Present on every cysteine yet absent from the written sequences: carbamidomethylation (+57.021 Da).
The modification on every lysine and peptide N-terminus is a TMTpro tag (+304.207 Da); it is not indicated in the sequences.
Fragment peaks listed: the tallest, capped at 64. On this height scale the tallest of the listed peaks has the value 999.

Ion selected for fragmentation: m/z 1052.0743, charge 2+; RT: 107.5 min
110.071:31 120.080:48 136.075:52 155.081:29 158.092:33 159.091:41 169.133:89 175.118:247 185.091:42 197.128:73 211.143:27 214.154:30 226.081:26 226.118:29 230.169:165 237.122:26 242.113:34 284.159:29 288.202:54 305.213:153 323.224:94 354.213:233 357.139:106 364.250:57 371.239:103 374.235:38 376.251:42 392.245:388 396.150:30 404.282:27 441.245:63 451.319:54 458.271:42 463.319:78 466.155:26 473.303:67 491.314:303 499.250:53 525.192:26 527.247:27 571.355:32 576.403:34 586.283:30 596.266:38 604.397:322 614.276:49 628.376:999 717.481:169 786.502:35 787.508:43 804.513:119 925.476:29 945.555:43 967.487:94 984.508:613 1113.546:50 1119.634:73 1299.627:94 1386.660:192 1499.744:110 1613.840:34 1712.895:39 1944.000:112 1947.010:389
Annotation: 155.081 [internal-PG], 158.092 [y1-NH3], 159.091 [W immonium], 169.133 [internal-PV-CO], 175.118 [y1], 185.091 [internal-SP], 197.128 [internal-PV], 242.113 [internal-PGS], 284.159 [internal-SPV], 305.213 [cleaved tag], 354.213 [y3-NH3], 357.139 [internal-PGSD], 364.250 [a1], 371.239 [y3], 392.245 [b1], 441.245 [y4-NH3], 458.271 [y4], 463.319 [a2], 473.303 [b2-H2O], 491.314 [b2], 527.247 [internal-PGSDGL], 571.355 [y5], 576.403 [a3], 604.397 [b3], 628.376 [y6], 717.481 [b4], 786.502 [b5-H2O], 804.513 [b5], 967.487 [y10-NH3], 984.508 [y10], 1113.546 [y11], 1119.634 [b7], 1299.627 [y12], 1386.660 [y13], 1499.744 [y14]
Potential peptides:
1. SVLLSWEPGSDGLSPVR	0.99
Mods: only the fixed ones
Theoretical neutral mass: 2102.1333 Da
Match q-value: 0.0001
Protein match: Protein sidekick-2 (Sdk2, Q6V4S5)
Organism: Mus musculus
Stretches of unproven order: P8-D11, P15-V16

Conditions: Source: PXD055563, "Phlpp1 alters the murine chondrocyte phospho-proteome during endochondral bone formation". Origin (species): Mus musculus. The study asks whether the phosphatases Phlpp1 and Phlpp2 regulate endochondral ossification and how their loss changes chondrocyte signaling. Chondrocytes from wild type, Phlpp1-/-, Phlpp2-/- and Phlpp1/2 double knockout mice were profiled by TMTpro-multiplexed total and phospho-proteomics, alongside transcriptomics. Experimental condition: material: chondrocytes; extract: total protein (unenriched); fraction: 10. Digest: trypsin. The mass spectrometer used for acquisition was Orbitrap Fusion Lumos.